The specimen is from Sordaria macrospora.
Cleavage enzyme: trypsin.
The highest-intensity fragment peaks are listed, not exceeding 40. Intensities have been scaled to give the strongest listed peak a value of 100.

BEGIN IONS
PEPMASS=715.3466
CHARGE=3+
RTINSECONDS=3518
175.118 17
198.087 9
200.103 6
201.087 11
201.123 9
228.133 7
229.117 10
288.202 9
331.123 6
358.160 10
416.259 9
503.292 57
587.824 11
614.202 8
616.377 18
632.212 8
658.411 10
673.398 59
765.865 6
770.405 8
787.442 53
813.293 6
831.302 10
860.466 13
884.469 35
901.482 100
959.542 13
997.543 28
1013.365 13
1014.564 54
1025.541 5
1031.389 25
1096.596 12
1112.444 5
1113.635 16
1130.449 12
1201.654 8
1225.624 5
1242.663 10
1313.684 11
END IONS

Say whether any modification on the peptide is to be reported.
Yes - deamidation on N6.

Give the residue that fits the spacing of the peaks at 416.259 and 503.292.
The spacing comes out at 87.033. That corresponds to serine (S), residue mass 87.032.

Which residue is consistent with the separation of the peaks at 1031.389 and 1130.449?
Difference 99.060, in line with valine (V) (residue mass 99.068).

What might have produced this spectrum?
GSADGN(deam)EAQAEVLNNGLSQIR
Confidence in the match: 95%

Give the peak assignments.
175.118: y1+, 198.087: b3-H2O+, 200.103: int(AQ), 201.087: int(EA), 201.123: int(LS), 228.133: int(LN), 229.117: int(EV), 288.202: y2+, 331.123: b4+, 416.259: y3+, 503.292: y4+, 614.202: b7-H2O+, 616.377: y5+, 632.212: b7+, 673.398: y6+, 770.405: y7-NH3+, 787.442: y7+, 813.293: b9-H2O+, 831.302: b9+, 901.482: y8+, 997.543: y9-NH3+, 1014.564: y9+, 1031.389: b11+, 1096.596: y10-NH3+, 1112.444: b12-H2O+, 1113.635: y10+, 1130.449: b12+, 1242.663: y11+